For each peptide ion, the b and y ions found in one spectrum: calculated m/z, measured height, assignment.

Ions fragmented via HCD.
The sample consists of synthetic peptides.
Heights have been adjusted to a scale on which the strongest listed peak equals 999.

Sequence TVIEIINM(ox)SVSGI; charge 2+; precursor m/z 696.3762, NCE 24
132.102 260 y1
189.123 420 y2
201.123 253 b2
276.155 999 y3
314.207 113 b3
375.224 65 y4
443.250 314 b4
556.334 527 b5
669.418 311 b6
723.334 448 y7
836.418 201 y8
930.496 276 b8
949.502 99 y9
1017.529 73 b9
1078.545 80 y10
1116.597 244 b10
1191.629 84 y11
1203.629 197 b11

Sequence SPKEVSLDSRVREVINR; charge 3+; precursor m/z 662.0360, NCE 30
157.097 313 b3^2+
175.119 271 y1
185.092 199 b2
289.162 10 y2
313.187 167 b3
442.230 259 b4
443.267 24 y7^2+
501.314 55 y4
521.317 13 y8^2+
541.298 144 b5
550.291 14 b10^2+
564.833 999 y9^2+
622.347 126 y10^2+
628.330 49 b6
630.357 80 y5
677.875 47 b12^2+
678.889 70 y11^2+
722.405 273 y12^2+
741.414 29 b7
771.939 295 y13^2+
836.460 304 y14^2+
848.473 18 b15^2+
856.441 186 b8
900.508 131 y15^2+
905.495 151 b16^2+

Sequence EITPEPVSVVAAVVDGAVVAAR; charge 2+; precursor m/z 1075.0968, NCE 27
175.119 108 y1
246.156 78 y2
317.193 210 y3
344.182 161 b3
416.262 235 y4
441.234 66 b4
515.330 127 y5
586.367 59 y6
643.389 495 y7
741.936 186 y16^2+
758.416 337 y8
853.430 137 b8
854.983 999 y18^2+
857.484 640 y9
952.499 203 b9
956.552 491 y10
1027.589 527 y11
1051.567 141 b10
1098.627 833 y12
1193.641 86 b12
1197.695 809 y13
1296.763 167 y14
1383.795 102 y15
1482.864 315 y16

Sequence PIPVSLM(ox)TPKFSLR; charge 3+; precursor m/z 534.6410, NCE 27
175.119 7 y1
211.144 143 b2
308.197 2 b3
374.229 2 y6^2+
375.235 5 y3
498.271 4 y8^2+
522.303 5 y4
554.813 11 y9^2+
598.329 184 y10^2+
647.863 55 y11^2+
696.389 999 y12^2+
747.451 25 y6
752.931 10 y13^2+
848.499 18 y7
995.534 12 y8
1108.618 4 y9
1195.650 11 y10

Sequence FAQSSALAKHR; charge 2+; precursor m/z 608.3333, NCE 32
175.119 217 y1
219.113 217 b2
312.178 244 y2
347.171 172 b3
391.735 25 y7^2+
434.203 56 b4
435.251 102 y8^2+
440.273 173 y3
499.281 392 y9^2+
511.310 342 y4
534.799 427 y10^2+
624.394 288 y5
695.431 362 y6
705.357 22 b7
782.463 518 y7
869.495 999 y8
997.554 303 y9
1068.591 77 y10

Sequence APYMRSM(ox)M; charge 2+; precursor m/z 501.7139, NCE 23
150.058 35 y1
169.097 139 b2
297.094 17 y2
332.160 43 b3
384.126 14 y3
417.669 126 y6^2+
427.188 88 b7^2+
466.195 999 y7^2+
540.227 54 y4
619.302 30 b5
671.267 145 y5
706.334 14 b6
834.331 413 y6
853.370 33 b7
931.383 55 y7